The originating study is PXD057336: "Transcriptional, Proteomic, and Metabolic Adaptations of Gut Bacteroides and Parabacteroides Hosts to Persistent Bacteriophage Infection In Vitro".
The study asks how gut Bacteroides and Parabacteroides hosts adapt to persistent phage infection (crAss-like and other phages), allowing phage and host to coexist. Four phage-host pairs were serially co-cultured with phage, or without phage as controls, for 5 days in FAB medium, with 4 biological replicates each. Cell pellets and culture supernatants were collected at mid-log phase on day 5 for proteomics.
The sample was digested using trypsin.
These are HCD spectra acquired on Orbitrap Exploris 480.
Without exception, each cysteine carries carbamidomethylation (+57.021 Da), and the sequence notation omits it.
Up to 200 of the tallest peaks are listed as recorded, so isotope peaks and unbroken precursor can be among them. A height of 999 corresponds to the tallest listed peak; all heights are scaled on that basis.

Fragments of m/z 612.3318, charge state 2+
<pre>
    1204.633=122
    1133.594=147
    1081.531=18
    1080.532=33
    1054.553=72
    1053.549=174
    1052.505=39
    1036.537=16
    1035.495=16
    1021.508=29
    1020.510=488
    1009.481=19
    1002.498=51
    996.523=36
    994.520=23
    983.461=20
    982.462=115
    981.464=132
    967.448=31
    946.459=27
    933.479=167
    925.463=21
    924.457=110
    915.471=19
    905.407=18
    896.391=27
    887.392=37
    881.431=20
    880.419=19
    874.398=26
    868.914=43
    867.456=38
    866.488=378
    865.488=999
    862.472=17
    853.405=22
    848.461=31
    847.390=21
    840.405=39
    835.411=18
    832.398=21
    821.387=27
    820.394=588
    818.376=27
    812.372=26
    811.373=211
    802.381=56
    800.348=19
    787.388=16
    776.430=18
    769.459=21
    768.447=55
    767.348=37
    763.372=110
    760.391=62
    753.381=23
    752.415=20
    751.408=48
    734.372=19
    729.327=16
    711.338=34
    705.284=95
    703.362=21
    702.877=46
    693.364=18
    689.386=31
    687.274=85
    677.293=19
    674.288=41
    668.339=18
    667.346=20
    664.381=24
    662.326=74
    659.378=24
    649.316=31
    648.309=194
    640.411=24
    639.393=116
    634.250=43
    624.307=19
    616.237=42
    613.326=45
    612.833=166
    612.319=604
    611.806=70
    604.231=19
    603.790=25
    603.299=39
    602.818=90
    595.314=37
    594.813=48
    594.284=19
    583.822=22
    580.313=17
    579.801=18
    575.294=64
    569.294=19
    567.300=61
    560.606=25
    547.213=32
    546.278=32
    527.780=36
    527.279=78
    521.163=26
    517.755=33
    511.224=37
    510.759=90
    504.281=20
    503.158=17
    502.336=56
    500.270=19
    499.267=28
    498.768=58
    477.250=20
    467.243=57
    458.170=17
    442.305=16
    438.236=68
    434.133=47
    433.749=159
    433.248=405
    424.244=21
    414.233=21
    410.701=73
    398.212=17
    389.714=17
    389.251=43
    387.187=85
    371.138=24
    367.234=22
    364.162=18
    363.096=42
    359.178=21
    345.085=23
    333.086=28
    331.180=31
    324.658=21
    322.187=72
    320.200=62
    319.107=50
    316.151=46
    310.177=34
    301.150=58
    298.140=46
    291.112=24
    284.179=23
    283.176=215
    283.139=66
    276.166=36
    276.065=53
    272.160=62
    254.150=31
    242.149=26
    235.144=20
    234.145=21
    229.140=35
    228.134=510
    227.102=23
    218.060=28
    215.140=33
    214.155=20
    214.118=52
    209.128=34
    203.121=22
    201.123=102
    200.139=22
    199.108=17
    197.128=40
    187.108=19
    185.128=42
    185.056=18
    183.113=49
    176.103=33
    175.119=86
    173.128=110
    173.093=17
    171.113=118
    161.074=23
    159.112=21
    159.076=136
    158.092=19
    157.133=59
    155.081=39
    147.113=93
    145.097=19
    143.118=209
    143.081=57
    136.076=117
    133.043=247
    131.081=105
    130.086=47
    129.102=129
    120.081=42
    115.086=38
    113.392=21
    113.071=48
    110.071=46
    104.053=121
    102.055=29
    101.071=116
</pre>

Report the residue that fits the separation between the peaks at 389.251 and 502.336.
For a gap of 113.085, the match is leucine or isoleucine (L/I), with residue mass 113.084.

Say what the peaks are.
175.119 y1 +R, 276.166 y2 +T, 389.251 y3 +I, 502.336 y4 +L, 639.393 y5 +H, 320.200 y5(2+), 865.488 y7 +PE, 433.248 y7(2+), 996.523 y8 +M, 498.768 y8(2+), 1053.549 y9 +G, 527.279 y9(2+), 583.822 y10(2+) +L, 171.113 b2 +GL, 228.134 b3 +G, 359.178 b4 +M, 835.411 b8, 158.092 y1-NH3, 751.408 y6-NH3, 848.461 y7-NH3, 424.244 y7-H2O(2+), 143.118 a2, 200.139 a3, 331.180 a4, 364.162 PEH internal, 102.055 imm. E, 104.053 imm. M, 110.071 imm. H, 229.140 b3 iso1, 433.749 y7(2+) iso1, 499.267 y8(2+) iso1, 527.780 y9(2+) iso1, 752.415 y6-NH3 iso1, 866.488 y7 iso1, 1054.553 y9 iso1

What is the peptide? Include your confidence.
GLGMPEHLITR 99%
Further peaks fit a co-eluting peptide: TGCDSLAISIGTSHGAYK/3 at m/z 613.30, with 147.113 y1, 159.076 b2, 310.177 y2, 319.107 b3, 434.133 b4, 438.236 y4, 521.163 b5, 575.294 y5, 634.250 b6, 662.326 y6, 705.284 b7, 763.372 y7, 818.376 b8, 820.394 y8, 905.407 b9, 933.479 y9, 1020.510 y10, 1133.594 y11, 1204.633 y12